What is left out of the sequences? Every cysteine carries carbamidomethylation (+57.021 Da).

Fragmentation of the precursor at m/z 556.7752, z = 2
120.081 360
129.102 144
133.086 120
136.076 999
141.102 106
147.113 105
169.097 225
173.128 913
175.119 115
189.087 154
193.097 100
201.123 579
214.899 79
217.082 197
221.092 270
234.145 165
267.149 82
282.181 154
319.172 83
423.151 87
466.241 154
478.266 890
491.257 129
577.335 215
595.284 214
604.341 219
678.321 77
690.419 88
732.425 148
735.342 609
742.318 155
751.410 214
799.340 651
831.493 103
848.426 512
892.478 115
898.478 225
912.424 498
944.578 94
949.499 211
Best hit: SLLGM(+15.99)EFSGR, almost certain
PTMs: oxidation on M5 | Theoretical neutral mass: 1111.5332 Da | Error: +2.4 ppm | Share of listed intensity explained: 47% | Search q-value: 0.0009 | Organism: Homo sapiens | Neutral mass: 1111.536 Da | Termini: one end was not made by the enzyme | Stretches of unproven order: S1-L2, S8-G9
Annotation: F immonium = 120.081; a2 = 173.128; y1 = 175.119; b2 = 201.123; y3 = 319.172; y4 = 466.241; y5 = 595.284; y6-CH4SO = 678.321; y7-CH4SO = 735.342; y6 = 742.318; y7 = 799.340; y8-CH4SO = 848.426; y8 = 912.424

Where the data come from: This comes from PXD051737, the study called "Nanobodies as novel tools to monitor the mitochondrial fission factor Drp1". Derived from Homo sapiens. Recorded for this sample: strain: U2OS; material: cell lysate pull-down (bound fraction); extract: nanotrap immunoprecipitation. Digestion was done with trypsin. Acquisition was done on Q Exactive HF. The software merged each recognised isotope cluster into one peak at charge 1.